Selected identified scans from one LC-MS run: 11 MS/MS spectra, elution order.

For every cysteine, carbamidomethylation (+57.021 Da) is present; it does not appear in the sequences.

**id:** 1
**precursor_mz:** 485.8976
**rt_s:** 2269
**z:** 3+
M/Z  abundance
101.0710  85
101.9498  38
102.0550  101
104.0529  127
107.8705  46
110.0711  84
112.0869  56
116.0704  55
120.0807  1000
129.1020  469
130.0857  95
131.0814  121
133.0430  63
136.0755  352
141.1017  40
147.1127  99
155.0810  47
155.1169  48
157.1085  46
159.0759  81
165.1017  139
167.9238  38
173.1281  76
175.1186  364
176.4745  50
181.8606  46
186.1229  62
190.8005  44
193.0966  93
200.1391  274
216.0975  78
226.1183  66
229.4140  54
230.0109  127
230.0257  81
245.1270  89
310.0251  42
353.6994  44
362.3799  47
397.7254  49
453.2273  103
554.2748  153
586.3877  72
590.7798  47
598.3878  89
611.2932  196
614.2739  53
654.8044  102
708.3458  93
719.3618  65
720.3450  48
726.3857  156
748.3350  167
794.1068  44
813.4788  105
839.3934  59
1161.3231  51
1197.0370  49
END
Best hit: FQDRSNPGTFMR
Estimated confidence: 99%
Intensity explained: 39%
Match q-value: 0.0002
Order not shown by the fragments: D3-N6, F10-M11
Ions assigned: y1 +R (175.1186), y3 +FM (453.2273), y4 +T (554.2748), y5 +G (611.2932), y6 +P (708.3458), y10++ (590.7798), y11++ +Q (654.8044), b6 (748.3350), y1-H2O (157.1085), a6 (720.3450), Imm-Q (101.0710), Imm-M (104.0529), Imm-R-NH3 (112.0869), Imm-F (120.0807)

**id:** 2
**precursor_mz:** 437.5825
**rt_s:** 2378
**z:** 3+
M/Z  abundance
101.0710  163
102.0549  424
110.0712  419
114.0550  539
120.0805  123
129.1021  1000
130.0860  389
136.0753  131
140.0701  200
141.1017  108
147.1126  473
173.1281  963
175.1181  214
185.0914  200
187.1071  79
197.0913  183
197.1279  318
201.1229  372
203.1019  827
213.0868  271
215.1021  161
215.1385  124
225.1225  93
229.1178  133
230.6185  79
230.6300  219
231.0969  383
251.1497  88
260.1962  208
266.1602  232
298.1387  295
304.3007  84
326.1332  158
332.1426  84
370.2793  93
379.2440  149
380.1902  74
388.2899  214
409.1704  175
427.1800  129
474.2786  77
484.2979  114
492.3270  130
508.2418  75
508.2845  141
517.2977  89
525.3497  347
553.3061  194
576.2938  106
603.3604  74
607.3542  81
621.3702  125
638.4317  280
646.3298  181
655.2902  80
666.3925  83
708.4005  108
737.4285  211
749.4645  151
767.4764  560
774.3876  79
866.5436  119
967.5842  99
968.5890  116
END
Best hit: (ac)-ATETVELHKLK
Estimated confidence: 99%
Intensity explained: 49%
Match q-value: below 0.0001
Order not shown by the fragments: none
Ions assigned: y1 +K (147.1126), y2 +L (260.1962), y3 +K (388.2899), y4 +H (525.3497), y5 +L (638.4317), y6 +E (767.4764), y7 +V (866.5436), y8 +T (967.5842), y8++ (484.2979), b1 +(ac)-A (114.0550), b2 +T (215.1021), y1-H2O (129.1021), y1-NH3 (130.0860), y3-H2O (370.2793), y6-H2O (749.4645), b2-H2O (197.0913), b3-H2O (326.1332), b4-H2O (427.1800), b6-H2O (655.2902), a2 (187.1071), internal-TET (332.1426), internal-LHK (379.2440), internal-ELH (380.1902), internal-LHKL (492.3270), internal-ELHK (508.2845), Imm-E (102.0549), Imm-H (110.0712), y8 isotope (968.5890)

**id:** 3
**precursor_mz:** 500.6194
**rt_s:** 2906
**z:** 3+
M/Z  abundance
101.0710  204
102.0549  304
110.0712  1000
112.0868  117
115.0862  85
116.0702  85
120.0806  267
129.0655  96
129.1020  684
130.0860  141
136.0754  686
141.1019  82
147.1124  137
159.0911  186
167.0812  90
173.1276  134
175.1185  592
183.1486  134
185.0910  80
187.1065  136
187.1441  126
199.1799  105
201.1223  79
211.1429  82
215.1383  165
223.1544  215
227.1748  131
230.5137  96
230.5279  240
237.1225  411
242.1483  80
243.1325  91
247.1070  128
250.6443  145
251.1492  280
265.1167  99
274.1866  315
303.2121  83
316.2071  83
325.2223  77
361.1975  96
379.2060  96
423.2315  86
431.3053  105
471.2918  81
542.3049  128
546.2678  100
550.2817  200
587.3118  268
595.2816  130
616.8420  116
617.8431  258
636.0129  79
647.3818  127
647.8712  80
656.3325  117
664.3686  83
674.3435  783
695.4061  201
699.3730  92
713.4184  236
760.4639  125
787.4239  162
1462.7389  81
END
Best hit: IEKGALTLSSPEVR
Estimated confidence: 99%
Intensity explained: 30%
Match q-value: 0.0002
Order not shown by the fragments: I1-E2, K3-T7, P11-E12
Ions assigned: y1 +R (175.1185), y2 +V (274.1866), y4++ +PE (250.6443), y5 +S (587.3118), y6 +S (674.3435), y7 +L (787.4239), b2 +IE (243.1325), b7 (713.4184), y6-H2O (656.3325), b7-H2O (695.4061), a2 (215.1383), internal-GAL (242.1483), Imm-E (102.0549), Imm-R-NH3 (112.0868)

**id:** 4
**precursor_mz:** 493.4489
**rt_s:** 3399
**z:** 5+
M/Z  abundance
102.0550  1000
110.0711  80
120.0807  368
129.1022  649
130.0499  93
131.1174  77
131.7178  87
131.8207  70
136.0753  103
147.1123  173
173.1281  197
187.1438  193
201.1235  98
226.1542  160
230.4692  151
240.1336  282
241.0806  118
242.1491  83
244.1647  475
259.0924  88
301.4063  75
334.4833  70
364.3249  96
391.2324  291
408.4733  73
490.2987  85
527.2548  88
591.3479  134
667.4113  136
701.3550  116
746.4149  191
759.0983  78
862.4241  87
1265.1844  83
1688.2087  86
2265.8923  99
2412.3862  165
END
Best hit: EKPKSDKTEEIAEEEETVFPK
Estimated confidence: 90%
Intensity explained: 65%
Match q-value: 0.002
Order not shown by the fragments: E1-K4, S5-E16
Ions assigned: y1 +K (147.1123), y2 +P (244.1647), y3 +F (391.2324), y4 +V (490.2987), y5 +T (591.3479), b4++ (242.1491), y1-H2O (129.1022), y2-H2O (226.1542), b2-H2O (240.1336), a1 (102.0550), internal-TV-CO (173.1281), internal-TV (201.1235), internal-EE-H2O (241.0806), internal-EE (259.0924), Imm-F (120.0807)

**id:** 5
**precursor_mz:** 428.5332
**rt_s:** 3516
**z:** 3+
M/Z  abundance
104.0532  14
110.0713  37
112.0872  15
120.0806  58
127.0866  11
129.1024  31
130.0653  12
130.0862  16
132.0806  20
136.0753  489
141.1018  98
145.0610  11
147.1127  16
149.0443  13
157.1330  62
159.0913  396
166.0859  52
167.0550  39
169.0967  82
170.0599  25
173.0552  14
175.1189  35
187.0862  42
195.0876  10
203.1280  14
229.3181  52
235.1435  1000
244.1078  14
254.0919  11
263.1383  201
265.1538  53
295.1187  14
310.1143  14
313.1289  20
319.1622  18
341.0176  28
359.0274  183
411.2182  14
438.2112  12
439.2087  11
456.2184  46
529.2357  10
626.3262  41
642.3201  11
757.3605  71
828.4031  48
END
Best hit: DGWPAMGIHGDK
Estimated confidence: 99%
Intensity explained: 23%
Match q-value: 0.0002
Order not shown by the fragments: D1-G2, W3-P4, G7-I8, G10-D11
Ions assigned: y1 +K (147.1127), y3 +GD (319.1622), y4 +H (456.2184), y6 +GI (626.3262), y7 +M (757.3605), y8 +A (828.4031), b2 +DG (173.0552), y1-H2O (129.1024), y1-NH3 (130.0862), y4-H2O (438.2112), a2 (145.0610), internal-HGD (310.1143), internal-MGIH (439.2087), Imm-M (104.0532), Imm-H (110.0713), Imm-W (159.0913)

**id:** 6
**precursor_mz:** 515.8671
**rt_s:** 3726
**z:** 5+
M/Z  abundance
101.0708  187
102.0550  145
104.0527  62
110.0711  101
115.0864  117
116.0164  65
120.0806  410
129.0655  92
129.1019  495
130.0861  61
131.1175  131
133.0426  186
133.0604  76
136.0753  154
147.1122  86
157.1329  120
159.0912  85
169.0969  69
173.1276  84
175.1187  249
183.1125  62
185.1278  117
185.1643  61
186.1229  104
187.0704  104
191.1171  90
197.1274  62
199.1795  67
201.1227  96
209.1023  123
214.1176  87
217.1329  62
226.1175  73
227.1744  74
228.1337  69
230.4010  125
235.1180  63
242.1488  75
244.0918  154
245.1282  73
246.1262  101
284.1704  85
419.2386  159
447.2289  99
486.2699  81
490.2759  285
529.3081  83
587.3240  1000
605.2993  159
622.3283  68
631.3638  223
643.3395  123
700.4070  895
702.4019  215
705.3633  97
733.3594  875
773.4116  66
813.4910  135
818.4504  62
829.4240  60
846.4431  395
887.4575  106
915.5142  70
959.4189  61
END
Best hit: LKQSGEPFLQDGSCINVAPHLHK
Estimated confidence: 90%
Intensity explained: 24%
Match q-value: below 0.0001
Order not shown by the fragments: L1-E6, P7-F8, L9-I15, N16-V17, P19-L21
Ions assigned: y1 +K (147.1122), y2 +H (284.1704), y5 +PHL (631.3638), y6 +A (702.4019), y8 +NV (915.5142), b6 (643.3395), b8 +PF (887.4575), y1-H2O (129.1019), y1-NH3 (130.0861), Imm-Q (101.0708), Imm-E (102.0550), Imm-H (110.0711), Imm-F (120.0806), Imm-C(cam) (133.0426)
Probably co-isolated: HAPLADQILAGNAVR, 3+, precursor 515.96. Ions: y1 (175.1187), b2 (209.1023), b4 (419.2386), b5 (490.2759), y6 (587.3240), b6 (605.2993), y7 (700.4070), b7 (733.3594), y8 (813.4910), b8 (846.4431)

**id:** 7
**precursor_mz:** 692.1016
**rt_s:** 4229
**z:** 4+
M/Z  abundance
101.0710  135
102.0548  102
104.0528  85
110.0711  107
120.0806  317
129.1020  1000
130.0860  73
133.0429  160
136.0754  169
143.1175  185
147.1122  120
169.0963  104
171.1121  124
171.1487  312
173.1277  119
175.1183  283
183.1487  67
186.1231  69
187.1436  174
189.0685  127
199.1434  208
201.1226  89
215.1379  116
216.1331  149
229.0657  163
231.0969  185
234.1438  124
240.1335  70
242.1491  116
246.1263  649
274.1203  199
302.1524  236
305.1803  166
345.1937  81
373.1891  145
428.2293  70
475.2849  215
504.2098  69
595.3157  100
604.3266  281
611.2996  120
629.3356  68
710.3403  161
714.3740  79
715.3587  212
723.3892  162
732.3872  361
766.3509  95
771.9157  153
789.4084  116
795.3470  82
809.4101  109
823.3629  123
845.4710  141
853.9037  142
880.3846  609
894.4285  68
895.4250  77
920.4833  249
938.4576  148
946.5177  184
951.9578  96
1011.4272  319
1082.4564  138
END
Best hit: CLTEVGKATGRPECFLTIQEGLASK
Estimated confidence: 90%
Intensity explained: 46%
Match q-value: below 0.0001
Order not shown by the fragments: C1-L2, T3-E4, V5-F15, G21-L22
Ions assigned: y1 +K (147.1122), y2 +S (234.1438), y3 +A (305.1803), y5 +GL (475.2849), y6 +E (604.3266), y7 +Q (732.3872), y8 +I (845.4710), y9 +T (946.5177), b2 +CL (274.1203), b4 +TE (504.2098), b15++ (853.9037), y1-H2O (129.1020), y1-NH3 (130.0860), y2-H2O (216.1331), y4-NH3++ (201.1226), y7-H2O (714.3740), y7-NH3 (715.3587), b17-H2O++ (951.9578), a1 (133.0429), a2 (246.1263), internal-GLA (242.1491), Imm-Q (101.0710), Imm-E (102.0548), Imm-F (120.0806)

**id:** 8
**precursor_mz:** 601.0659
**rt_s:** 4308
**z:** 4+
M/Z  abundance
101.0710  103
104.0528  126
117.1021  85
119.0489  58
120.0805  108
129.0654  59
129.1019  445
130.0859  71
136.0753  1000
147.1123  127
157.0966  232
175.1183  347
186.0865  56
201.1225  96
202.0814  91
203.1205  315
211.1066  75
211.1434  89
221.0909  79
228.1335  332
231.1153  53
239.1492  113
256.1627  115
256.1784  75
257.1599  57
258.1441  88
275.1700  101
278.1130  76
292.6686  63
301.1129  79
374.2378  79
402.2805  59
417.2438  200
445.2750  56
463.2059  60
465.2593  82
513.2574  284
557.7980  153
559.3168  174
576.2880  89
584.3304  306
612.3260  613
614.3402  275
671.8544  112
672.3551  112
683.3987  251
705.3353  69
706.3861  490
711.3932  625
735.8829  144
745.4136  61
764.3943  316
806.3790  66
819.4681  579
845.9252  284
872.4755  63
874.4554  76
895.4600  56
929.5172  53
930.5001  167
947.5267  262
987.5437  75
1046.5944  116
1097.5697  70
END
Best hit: VRPCVVYGGADIGQQIRDLER
Estimated confidence: 99%
Intensity explained: 55%
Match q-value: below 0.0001
Order not shown by the fragments: V1-R2, P3-C4, G9-A10, G13-Q14, Q15-D18, L19-E20
Ions assigned: y1 +R (175.1183), y3 +LE (417.2438), y7 (929.5172), y7++ (465.2593), y9++ +GQ (557.7980), y10++ +I (614.3402), y11++ +D (671.8544), y13++ +GA (735.8829), y14++ +G (764.3943), y15++ +Y (845.9252), y16++ +V (895.4600), b2 +VR (256.1784), b4 +PC (513.2574), b5 +V (612.3260), b6 +V (711.3932), b7 +Y (874.4554), y9-NH3 (1097.5697), b2-NH3 (239.1492), b2-NH3++ (120.0805), a5 (584.3304), a6 (683.3987), internal-GA (129.0654), internal-GQ (186.0865), internal-YG (221.0909), internal-YGG (278.1130), internal-GGAD (301.1129), Imm-Q (101.0710), Imm-Y (136.0753), y11++ isotope (672.3551)

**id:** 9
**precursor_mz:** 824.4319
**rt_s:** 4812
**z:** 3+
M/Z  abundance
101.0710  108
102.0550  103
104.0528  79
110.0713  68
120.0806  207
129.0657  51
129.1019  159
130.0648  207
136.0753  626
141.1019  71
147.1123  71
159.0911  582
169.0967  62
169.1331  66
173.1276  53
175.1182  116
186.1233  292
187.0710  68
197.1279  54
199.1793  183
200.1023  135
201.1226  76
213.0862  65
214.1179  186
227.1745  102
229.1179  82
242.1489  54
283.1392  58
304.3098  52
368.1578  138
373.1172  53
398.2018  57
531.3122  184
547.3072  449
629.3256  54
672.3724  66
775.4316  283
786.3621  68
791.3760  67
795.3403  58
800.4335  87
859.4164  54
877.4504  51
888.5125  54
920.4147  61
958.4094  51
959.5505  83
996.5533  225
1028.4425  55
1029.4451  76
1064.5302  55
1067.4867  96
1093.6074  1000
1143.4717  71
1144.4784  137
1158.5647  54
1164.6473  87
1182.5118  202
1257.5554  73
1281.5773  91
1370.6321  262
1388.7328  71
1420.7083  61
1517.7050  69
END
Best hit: NVSINTVTYEWAPPVQNQALAR
Estimated confidence: 90%
Intensity explained: 53%
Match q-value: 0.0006
Order not shown by the fragments: N1-V2, S3-T6, V7-W11, P14-V15, N17-A21
Ions assigned: y1 +R (175.1182), y6 (672.3724), y7 +Q (800.4335), y9 +PV (996.5533), y10 +P (1093.6074), y10++ (547.3072), y11 +A (1164.6473), b2 +NV (214.1179), b6 (629.3256), b3-H2O (283.1392), a2 (186.1233), internal-AP-CO (141.1019), internal-AP (169.0967), internal-PV-CO (169.1331), internal-SI-CO (173.1276), internal-PV (197.1279), internal-QA (200.1023), internal-SI (201.1226), Imm-Q (101.0710), Imm-E (102.0550), Imm-Y (136.0753), Imm-W (159.0911)

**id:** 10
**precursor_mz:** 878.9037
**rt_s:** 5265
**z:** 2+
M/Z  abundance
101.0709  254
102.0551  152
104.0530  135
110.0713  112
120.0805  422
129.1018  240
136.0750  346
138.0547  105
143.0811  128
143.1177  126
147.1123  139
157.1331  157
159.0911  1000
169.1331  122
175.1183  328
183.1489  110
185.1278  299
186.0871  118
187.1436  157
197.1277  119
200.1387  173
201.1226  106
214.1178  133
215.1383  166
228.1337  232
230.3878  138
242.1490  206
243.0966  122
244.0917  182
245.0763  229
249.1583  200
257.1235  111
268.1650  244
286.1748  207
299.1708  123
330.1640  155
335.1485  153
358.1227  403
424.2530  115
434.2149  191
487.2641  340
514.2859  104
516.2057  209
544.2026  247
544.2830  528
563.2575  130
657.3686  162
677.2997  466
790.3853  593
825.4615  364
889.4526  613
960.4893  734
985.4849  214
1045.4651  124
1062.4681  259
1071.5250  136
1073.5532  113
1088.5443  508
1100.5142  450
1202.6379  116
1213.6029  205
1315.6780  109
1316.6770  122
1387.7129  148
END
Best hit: (ac)-AEDWLDCPALGPGWK
Estimated confidence: 99%
Intensity explained: 34%
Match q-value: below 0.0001
Order not shown by the fragments: A1-E2, P8-A9, P12-W14
Ions assigned: y1 +K (147.1123), y4 +PGW (487.2641), y5 +G (544.2830), y6 +L (657.3686), y8 +PA (825.4615), y9 +C (985.4849), y10 +D (1100.5142), y11 +L (1213.6029), b2 +(ac)-AE (243.0966), b3 +D (358.1227), b4 +W (544.2026), y1-H2O (129.1018), a4 (516.2057), internal-ALG (242.1490), internal-LGP (268.1650), Imm-E (102.0551), Imm-W (159.0911)

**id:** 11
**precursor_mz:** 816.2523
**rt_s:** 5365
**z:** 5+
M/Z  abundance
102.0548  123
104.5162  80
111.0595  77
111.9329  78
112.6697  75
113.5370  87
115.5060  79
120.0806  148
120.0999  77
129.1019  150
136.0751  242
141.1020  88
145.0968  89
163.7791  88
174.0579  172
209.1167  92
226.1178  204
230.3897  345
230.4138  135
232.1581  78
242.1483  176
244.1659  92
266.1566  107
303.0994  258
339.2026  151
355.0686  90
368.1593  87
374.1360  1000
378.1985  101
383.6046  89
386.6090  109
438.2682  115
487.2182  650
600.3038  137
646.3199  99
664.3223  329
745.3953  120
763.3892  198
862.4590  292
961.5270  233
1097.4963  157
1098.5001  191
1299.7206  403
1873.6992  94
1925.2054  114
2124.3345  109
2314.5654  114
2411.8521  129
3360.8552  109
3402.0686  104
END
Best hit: (ac)-MEALIPVINKLQDVFNTVGADIIQLPQIVVVGTQSSGK
Estimated confidence: 90%
Intensity explained: 57%
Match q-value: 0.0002
Order not shown by the fragments: P6-L25, P26-I28, G32-Q34, S35-K38
Ions assigned: y4 (378.1985), y7 +GTQ (664.3223), y8 +V (763.3892), y9 +V (862.4590), y10 +V (961.5270), y13 +PQI (1299.7206), b1 +(ac)-M (174.0579), b2 +E (303.0994), b3 +A (374.1360), b4 +L (487.2182), b5 +I (600.3038), y1-H2O (129.1019), internal-PQ (226.1178), internal-LQ (242.1483), internal-QLP (339.2026), internal-PQIV (438.2682), Imm-E (102.0548), Imm-F (120.0806)

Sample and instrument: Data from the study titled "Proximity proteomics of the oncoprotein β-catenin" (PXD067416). Sample: Homo sapiens. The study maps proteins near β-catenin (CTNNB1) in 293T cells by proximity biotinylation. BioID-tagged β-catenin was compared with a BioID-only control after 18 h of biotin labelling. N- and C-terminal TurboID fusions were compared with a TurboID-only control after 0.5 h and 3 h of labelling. Sample conditions: strain: HEK293T; material: cells, streptavidin pull-down of biotinylated proteins; treatment: biotin; dose: 500 µM biotin; time: 3 h biotin labelling; medium: DMEM with 10% fetal bovine serum. Digestion was done with trypsin. Instrument: LTQ Orbitrap Velos; fragmentation: HCD.